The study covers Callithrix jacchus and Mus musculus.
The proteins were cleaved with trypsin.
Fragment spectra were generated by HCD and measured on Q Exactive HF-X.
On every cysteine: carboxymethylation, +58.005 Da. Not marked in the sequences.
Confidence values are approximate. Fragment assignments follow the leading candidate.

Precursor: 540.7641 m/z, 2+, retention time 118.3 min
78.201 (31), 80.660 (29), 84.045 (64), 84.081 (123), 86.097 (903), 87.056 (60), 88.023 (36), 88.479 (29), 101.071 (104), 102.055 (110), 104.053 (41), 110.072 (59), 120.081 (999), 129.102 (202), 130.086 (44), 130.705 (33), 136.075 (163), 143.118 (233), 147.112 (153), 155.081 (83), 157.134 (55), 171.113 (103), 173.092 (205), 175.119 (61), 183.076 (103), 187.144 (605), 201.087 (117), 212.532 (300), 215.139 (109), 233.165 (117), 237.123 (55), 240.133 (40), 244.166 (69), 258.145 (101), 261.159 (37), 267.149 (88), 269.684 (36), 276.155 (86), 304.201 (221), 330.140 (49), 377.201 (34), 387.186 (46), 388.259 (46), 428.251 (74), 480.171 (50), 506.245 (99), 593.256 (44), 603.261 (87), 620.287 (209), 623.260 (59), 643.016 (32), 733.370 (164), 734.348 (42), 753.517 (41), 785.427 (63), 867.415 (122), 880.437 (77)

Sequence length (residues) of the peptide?
A total of 9 residues.

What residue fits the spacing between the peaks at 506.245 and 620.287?
A difference of 114.042 is observed; it matches asparagine (N), residue mass 114.043.

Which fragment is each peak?
147.112	y1 +K
276.155	y2 +E
506.245	y4 +TE
620.287	y5 +N
733.370	y6 +L
880.437	y7 +F
201.087	b2 +EA
129.102	y1-H2O
130.086	y1-NH3
258.145	y2-H2O
387.186	y3-H2O
603.261	y5-NH3
183.076	b2-H2O
330.140	b3-H2O
102.055	a1
173.092	a2
233.165	int(FL-CO)
261.159	int(FL)
84.045	imm. E-H2O
84.081	imm. K-NH3
86.097	imm. L/I
87.056	imm. N
120.081	imm. F

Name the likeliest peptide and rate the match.
EAFLNTEEK
Confidence: confident

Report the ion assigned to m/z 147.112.
m/z 147.112 is due to y1, that is, the last residue (K), charge 1+.

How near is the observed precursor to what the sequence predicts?
theoretical_mz=540.7640; error=+0.1 ppm.